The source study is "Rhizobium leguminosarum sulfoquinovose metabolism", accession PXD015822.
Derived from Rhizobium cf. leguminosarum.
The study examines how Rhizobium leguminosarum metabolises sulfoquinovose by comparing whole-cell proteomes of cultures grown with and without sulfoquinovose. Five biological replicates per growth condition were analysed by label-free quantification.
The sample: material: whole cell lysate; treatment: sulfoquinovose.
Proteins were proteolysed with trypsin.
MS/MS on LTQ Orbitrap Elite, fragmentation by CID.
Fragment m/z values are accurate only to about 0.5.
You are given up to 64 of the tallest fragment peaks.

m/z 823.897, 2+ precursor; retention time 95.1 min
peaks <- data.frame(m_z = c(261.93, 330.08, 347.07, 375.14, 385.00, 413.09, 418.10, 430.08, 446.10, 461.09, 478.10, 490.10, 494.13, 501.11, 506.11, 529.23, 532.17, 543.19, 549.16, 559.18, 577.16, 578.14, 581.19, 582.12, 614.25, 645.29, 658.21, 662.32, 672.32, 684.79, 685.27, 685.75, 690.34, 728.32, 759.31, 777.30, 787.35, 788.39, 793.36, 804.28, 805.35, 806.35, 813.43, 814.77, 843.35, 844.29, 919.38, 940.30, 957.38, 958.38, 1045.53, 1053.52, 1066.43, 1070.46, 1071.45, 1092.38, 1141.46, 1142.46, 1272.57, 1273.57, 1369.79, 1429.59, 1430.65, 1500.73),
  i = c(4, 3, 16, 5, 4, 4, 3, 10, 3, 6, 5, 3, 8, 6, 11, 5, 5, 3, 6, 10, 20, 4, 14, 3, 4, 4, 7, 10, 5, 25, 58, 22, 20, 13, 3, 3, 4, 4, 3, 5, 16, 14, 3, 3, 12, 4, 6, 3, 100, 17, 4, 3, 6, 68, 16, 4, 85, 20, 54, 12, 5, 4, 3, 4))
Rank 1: FGGLMAINDFSFEAK (prob. 99%)
Modified residues: none
Formula: C76H111N17O22S
Intensity explained: 74%
Bond coverage: 12 of 14
Observed mass: 1645.779 Da
Residues the ladder does not order: F1-G3
Fragment assignments:
261.93  b3
330.08  y3-NH3
347.07  y3
375.14  b4
478.10  a5
494.13  y4
506.11  b5
549.16  a6
559.18  b6-H2O
577.16  b6
578.14  b6 M+1
581.19  y5
582.12  y5 M+1
662.32  a7
672.32  b7-H2O
684.79  y12-H2O++ or y12-NH3++
690.34  b7
728.32  y6
787.35  b8-NH3
804.28  b8
843.35  y7
844.29  y7 M+1
919.38  b9
940.30  y8-NH3
957.38  y8
958.38  y8 M+1
1066.43  b10
1070.46  y9
1071.45  y9 M+1
1141.46  y10
1142.46  y10 M+1
1272.57  y11
1273.57  y11 M+1
1429.59  b13
1430.65  b13 M+1
1500.73  b14